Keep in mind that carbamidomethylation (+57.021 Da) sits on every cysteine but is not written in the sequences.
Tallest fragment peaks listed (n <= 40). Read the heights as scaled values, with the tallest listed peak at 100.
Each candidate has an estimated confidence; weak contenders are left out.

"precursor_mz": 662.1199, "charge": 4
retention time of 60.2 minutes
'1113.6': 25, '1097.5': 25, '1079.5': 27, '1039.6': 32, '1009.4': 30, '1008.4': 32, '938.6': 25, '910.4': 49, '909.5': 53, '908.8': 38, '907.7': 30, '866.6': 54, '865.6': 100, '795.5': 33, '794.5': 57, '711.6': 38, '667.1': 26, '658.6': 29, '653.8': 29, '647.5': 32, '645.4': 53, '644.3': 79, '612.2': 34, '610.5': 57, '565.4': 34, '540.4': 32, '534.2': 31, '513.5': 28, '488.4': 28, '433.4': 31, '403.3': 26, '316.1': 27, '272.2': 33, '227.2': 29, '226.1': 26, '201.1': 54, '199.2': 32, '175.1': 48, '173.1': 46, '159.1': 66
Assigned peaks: 865.6 [y8] | 159.1 [imm. W] | 610.5 [y5] | 794.5 [b8] | 866.6 [y8 isotope] | 175.1 [y1] | 711.6 [y6 or y14++] | 795.5 [b8 isotope] | 433.4 [y8++] | 907.7 [b9] | 513.5 [y4] | 667.1 [y13-H2O++]
Best candidate: SPKPLLTGLMWAQQGATPGTPPKLR
Reliability: fairly high
PTMs: none; Calculated mass: 2644.4523 Da; Error: -0.7 ppm; Order not fixed by the main ion series: S1-G8, M10-T17, P18-T20, P22-L24

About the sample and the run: Sample origin: Mus musculus. Cleavage enzyme: trypsin. Fragment masses are of low resolution, good to about 0.5 m/z.